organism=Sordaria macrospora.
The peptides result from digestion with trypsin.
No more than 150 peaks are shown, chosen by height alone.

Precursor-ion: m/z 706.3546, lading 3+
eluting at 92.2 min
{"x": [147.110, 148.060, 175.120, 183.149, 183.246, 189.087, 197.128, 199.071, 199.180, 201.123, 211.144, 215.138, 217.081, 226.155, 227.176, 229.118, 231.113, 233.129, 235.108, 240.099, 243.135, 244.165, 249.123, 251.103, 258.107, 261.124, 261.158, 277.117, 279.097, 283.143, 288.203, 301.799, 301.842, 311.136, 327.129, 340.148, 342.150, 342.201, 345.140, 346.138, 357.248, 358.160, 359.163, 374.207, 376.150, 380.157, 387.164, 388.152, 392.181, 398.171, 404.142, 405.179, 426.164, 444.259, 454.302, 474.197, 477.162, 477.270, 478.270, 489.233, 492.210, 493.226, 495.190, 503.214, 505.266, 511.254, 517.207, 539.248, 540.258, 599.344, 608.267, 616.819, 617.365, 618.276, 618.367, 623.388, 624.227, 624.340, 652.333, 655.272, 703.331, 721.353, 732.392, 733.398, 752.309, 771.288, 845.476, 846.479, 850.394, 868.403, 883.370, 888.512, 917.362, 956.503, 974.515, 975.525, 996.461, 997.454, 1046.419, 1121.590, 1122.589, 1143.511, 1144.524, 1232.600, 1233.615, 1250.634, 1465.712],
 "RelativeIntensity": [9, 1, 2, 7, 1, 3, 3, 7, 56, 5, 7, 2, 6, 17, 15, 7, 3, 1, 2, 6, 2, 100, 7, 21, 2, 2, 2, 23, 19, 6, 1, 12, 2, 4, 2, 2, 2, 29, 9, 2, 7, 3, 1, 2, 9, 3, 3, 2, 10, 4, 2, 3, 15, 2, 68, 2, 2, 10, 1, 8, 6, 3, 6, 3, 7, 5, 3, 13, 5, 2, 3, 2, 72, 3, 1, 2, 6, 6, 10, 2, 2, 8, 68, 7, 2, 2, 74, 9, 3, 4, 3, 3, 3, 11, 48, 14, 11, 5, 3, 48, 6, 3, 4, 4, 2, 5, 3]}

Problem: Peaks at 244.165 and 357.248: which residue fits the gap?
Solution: Here the gap is 113.083, a match for leucine or isoleucine (L/I) with its residue mass of 113.084.

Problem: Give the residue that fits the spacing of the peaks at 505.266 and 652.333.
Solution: With a residue mass of 147.068, phenylalanine (F) matches the gap of 147.067.

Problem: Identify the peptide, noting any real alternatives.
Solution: IIDYFSEQFEIDYPLPK (99%)

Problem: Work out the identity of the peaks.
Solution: 147.110 y1; 183.149 internal PL-CO; 189.087 internal SE-CO; 199.071 internal SE-H2O; 199.180 a2; 201.123 internal ID-CO; 211.144 internal PL; 215.138 internal EI-CO; 217.081 internal SE; 226.155 y2-H2O; 227.176 b2; 229.118 internal ID; 233.129 internal YP-CO; 235.108 internal FS; 240.099 internal EQ-H2O; 243.135 internal EI; 244.165 y2; 249.123 internal FE-CO; 251.103 internal DY-CO; 258.107 internal EQ; 261.124 internal YP; 277.117 internal FE; 279.097 internal DY; 283.143 internal YF-CO; 311.136 internal YF; 327.129 internal SEQ-H2O; 340.148 internal EID-H2O; 342.201 b3; 345.140 internal SEQ; 357.248 y3; 358.160 internal EID; 359.163 internal EID isotope; 374.207 internal YPL; 376.150 internal DYP; 380.157 internal YFS-H2O; 387.164 internal EQF-H2O; 392.181 internal IDY; 398.171 internal YFS; 405.179 internal EQF; 426.164 internal DYF; 454.302 y4; 477.270 a4; 478.270 a4 isotope; 489.233 internal IDYP; 492.210 internal FSEQ; 505.266 b4; 539.248 internal IDYF; 616.819 y10-NH3 2+; 617.365 y5; 618.367 y5 isotope; 624.340 a5; 652.333 b5; 721.353 b6-H2O; 732.392 y6; 733.398 y6 isotope; 845.476 y7; 846.479 y7 isotope; 850.394 b7-H2O; 868.403 b7; 956.503 y8-H2O; 974.515 y8; 975.525 y8 isotope; 996.461 b8; 1121.590 y9; 1122.589 y9 isotope; 1232.600 y10-NH3; 1465.712 y12

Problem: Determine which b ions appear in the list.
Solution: b2, b3, b4, b5, b7 and b8.

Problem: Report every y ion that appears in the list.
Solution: y1, y2, y3, y4, y5, y6, y7, y8, y9 and y12.